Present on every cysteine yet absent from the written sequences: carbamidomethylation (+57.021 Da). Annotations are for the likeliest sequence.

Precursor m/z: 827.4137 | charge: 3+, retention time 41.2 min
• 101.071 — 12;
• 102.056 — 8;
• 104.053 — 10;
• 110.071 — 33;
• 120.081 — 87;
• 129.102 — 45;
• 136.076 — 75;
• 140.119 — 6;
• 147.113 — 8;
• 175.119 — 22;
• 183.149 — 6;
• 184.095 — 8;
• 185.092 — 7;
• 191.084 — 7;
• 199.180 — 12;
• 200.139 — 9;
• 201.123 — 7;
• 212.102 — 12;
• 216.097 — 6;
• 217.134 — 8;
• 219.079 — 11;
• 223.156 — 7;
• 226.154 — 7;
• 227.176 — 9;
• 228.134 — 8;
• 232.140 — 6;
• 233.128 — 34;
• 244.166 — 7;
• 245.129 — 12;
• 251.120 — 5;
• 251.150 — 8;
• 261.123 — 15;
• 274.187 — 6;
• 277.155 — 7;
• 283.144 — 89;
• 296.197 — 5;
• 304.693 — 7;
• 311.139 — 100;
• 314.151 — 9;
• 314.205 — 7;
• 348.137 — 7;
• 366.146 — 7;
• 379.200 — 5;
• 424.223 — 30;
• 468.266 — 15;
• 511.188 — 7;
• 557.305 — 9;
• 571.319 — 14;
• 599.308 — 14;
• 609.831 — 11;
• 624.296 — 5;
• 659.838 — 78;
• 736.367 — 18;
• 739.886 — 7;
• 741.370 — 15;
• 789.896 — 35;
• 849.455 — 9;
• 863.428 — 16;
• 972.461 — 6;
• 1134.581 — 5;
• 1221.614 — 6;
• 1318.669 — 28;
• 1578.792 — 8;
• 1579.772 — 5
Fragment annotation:
- y1 +R, 175.119
- y2 +V, 274.187
- y4 +GH, 468.266
- y5 +M, 599.308
- y6 +H, 736.367
- y7 +L, 849.455
- y9 +GK(succ), 1134.581
- y10 +S, 1221.614
- y11 +P, 1318.669
- y11++, 659.838
- y12++ +Y, 741.370
- y13 +P, 1578.792
- y13++, 789.896
- y14++ +F, 863.428
- y16++ +SM, 972.461
- b2 +FY, 311.139
- b3 +L, 424.223
- a2, 283.144
- internal PS, 185.092
- internal SM-CO, 191.084
- internal LL-CO, 199.180
- internal LS, 201.123
- internal FP-CO, 217.134
- internal SM, 219.079
- internal LH-CO, 223.156
- internal LL, 227.176
- internal PY-CO, 233.128
- internal FP, 245.129
- internal LH, 251.150
- internal PY, 261.123
- internal YL, 277.155
- internal LLS-H2O, 296.197
- internal LLS, 314.205
- internal SMF-H2O, 348.137
- internal SMF, 366.146
- immonium M, 104.053
- immonium H, 110.071
- immonium F, 120.081
- immonium Y, 136.076
Top candidate: FYLLSMFPYPSGK(succ)LHMGHVR
Conf.: 99%
Chemical formula: C117H170N28O28S2
Monoisotopic mass: 2479.2181 Da
Precursor error: +0.5 ppm
Matched intensity: 79%
Backbone bonds with an ion: 15 of 19
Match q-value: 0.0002
Source protein: Probable leucine--tRNA ligase, mitochondrial (Lars2, Q8VDC0)
Protein's organism: Mus musculus
Neutral mass: 2479.219 Da
Residues the ladder does not order: F1-Y2, S5-M6, G12-K13, G17-H18

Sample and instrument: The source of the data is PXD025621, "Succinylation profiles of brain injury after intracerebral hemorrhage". Sampled organism(s): Mus musculus. Experimental condition: strain: C57BL/6; material: brain tissue; treatment: sham (saline injection); time: 3 days after surgery; extract: succinyllysine-enriched peptides. Digestion: trypsin. Acquisition: HCD on Q Exactive HF.